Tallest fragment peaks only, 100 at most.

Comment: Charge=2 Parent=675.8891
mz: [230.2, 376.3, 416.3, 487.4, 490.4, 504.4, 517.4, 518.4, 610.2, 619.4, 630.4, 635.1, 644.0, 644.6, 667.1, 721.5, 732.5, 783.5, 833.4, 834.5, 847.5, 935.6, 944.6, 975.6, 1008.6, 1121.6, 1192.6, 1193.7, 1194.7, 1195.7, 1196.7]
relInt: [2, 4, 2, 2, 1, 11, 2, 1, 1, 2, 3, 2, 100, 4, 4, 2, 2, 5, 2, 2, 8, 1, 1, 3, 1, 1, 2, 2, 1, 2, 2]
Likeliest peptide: [TMT6plex]-LM[Oxidation]EIDQK[TMT6plex]
Assignment confidence: 98%
Modifications: a TMT 6/10/11-plex tag on the N-terminus, oxidation on M2 and a TMT 6/10/11-plex tag on K7; Error: +0.5 ppm; Cleavages seen: 3 of 6
Identified fragments:
376.3	y1
490.4	b2
504.4	y2
667.1	prec-H2O++
847.5	b5
975.6	b6

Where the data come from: Sample species: Homo sapiens. Sample details: run type: fraction series; strain: Jurkat; material: cells; health: T-cell acute lymphoblastic leukemia cell line; time: 4 hours; tmt channels: vehicle (DMSO) x3, ALV1 1 µM, ALV2 1 µM; fraction: 20. The digestion used trypsin. Fragmentation was carried out by CID, with Orbitrap Fusion Lumos as the instrument. Fragment tolerance: 0.5 m/z.